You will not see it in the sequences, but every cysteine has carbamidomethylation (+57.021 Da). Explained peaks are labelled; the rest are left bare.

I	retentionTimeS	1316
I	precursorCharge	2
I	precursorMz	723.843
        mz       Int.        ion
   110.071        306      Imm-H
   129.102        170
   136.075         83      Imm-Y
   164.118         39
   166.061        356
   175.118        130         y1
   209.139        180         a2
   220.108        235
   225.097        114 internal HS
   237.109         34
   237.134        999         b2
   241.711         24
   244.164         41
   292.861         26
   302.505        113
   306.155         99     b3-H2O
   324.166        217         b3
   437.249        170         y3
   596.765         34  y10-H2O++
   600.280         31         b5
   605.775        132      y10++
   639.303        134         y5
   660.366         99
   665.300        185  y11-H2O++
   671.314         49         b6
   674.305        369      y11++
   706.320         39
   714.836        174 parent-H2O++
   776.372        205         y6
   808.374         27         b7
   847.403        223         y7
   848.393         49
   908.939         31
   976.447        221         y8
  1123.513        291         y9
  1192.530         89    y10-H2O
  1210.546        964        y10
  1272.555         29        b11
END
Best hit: VHSFEAHSDYVR
Confidence in the match: high, 99%
Chemical formula: C64H91N19O20
Calculated monoisotopic mass: 1445.6688 Da
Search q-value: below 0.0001
Observed mass: 1445.671 Da

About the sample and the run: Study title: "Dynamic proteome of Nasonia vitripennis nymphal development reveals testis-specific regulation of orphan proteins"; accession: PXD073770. This sample is of Nasonia vitripennis origin. The enzyme used for digestion was trypsin. Instrument | Q Exactive HF.